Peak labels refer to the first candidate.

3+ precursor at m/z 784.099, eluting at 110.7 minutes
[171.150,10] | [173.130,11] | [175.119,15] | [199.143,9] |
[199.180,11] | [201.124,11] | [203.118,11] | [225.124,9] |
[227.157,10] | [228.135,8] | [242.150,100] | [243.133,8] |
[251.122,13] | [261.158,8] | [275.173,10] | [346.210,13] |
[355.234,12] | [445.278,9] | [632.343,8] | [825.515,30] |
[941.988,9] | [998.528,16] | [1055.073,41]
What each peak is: 275.173: y(2) +QK, 346.210: y(3) +A, 445.278: y(4) +V, 941.988: y(16)^2+, 998.528: y(17)^2+ +L, 1055.073: y(18)^2+ +I, 242.150: b(2) +LQ, 355.234: b(3) +I, 225.124: b(2)-17, 173.130: internal LS-28, 201.124: internal LS
Ranking:
1. LQILTQYIRDLSFENAVAQK [0.90]
Formula: C106H172N28O32 | Explained intensity: 63% | Cleavages seen: 6 of 19 | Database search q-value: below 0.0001 | Source protein: Protein-export protein SecB (secB, A1B5S4) | Measured neutral mass: 2349.275 Da

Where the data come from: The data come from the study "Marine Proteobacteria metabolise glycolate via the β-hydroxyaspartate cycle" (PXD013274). The sample was sourced from Paracoccus denitrificans PD1222. Sample conditions: strain: PD1222; material: cells; time: mid-exponential phase; extract: SDS lysate, tryptic peptides (SP3). Peptides were produced with trypsin as the protease. Instrument used: Q Exactive.